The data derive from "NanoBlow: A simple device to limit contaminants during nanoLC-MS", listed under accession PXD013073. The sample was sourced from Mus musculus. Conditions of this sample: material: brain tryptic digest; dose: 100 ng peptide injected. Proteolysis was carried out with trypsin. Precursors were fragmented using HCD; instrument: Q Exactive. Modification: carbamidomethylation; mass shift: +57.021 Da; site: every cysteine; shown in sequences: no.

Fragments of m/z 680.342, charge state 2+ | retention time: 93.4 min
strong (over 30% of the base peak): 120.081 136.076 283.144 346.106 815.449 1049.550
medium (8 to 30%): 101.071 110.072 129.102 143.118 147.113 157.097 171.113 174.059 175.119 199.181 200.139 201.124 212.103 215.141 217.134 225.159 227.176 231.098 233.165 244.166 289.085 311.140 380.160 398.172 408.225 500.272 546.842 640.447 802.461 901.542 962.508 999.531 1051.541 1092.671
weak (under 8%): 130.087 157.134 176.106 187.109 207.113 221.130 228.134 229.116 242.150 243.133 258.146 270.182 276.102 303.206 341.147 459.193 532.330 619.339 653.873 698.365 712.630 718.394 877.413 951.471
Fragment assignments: 175.119 y(1) +R, 532.330 y(4) +LLM, 718.394 y(6) +GE, 815.449 y(7) +P, 408.225 y(7)²⁺, 962.508 y(8) +F, 1049.550 y(9) +S, 311.140 b(2) +YF, 398.172 b(3) +S, 380.160 b(3)-H2O, 283.144 a(2), 199.181 int LL-CO, 215.141 int EL-CO, 227.176 int LL, 243.133 int EL, 120.081 imm F, 136.076 imm Y
Candidates, best first:
1) YFSFPGELLMR (very high)
Formula: C65H94N14O16S
Explained intensity: 52%
Bonds covered: 6 of 10
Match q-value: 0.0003
Observed mass: 1358.669 Da